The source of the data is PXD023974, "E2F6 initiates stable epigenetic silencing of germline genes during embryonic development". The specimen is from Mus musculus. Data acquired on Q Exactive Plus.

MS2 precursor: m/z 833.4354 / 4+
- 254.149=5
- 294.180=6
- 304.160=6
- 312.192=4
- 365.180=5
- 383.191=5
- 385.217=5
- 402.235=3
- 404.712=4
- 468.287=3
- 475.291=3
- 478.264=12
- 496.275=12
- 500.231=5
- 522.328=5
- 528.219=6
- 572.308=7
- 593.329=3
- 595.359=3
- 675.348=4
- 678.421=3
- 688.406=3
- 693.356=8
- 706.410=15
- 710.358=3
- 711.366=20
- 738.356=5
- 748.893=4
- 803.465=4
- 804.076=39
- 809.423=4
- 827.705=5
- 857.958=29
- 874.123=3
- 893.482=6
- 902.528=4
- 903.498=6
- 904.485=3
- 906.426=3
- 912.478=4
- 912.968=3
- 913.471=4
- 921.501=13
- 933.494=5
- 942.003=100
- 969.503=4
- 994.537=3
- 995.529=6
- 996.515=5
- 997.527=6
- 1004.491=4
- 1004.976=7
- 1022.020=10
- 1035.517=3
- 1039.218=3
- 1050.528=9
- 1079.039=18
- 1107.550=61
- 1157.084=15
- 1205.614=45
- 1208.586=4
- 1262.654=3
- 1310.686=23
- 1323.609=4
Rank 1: not identified
Measured neutral mass: 3329.712 Da